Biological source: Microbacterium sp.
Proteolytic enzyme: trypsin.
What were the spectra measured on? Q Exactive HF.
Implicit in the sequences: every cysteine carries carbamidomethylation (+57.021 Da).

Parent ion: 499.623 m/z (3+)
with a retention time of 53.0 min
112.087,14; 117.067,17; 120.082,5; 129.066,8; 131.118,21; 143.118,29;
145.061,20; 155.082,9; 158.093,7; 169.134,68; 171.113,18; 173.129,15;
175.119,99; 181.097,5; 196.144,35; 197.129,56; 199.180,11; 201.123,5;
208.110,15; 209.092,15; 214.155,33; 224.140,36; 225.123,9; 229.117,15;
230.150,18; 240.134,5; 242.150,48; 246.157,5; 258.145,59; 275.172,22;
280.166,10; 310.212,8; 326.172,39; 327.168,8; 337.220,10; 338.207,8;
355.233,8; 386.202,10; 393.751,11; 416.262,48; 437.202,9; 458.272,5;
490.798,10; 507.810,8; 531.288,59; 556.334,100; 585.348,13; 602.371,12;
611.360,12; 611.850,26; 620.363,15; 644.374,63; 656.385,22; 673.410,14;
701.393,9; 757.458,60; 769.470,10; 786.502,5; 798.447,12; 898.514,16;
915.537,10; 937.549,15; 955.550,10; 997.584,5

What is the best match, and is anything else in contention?
#1 SGIQPVEIASALRR, 0.99

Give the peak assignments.
112.087 imm(R-NH3) | 117.067 a(2) | 145.061 b(2) | 158.093 y(1)-NH3 | 175.119 y(1) | 230.150 a(3) | 240.134 b(3)-H2O | 258.145 b(3) | 326.172 internal PVE | 386.202 b(4) | 393.751 y(7)^2 | 458.272 y(8)^2 | 507.810 y(9)^2 | 556.334 y(10)^2 | 585.348 y(5)-NH3 | 602.371 y(5) | 611.360 y(11)-H2O^2 | 611.850 y(11)-NH3^2 | 620.363 y(11)^2 | 656.385 y(6)-NH3 | 673.410 y(6) | 769.470 y(7)-NH3 | 786.502 y(7) | 898.514 y(8)-NH3 | 915.537 y(8) | 997.584 y(9)-NH3
Likely interfering peptide: QLIIDGIAR [z=2] - 242.150 b(2) | 246.157 y(2) | 355.233 b(3) | 416.262 y(4) | 531.288 y(5) | 644.374 y(6) | 757.458 y(7)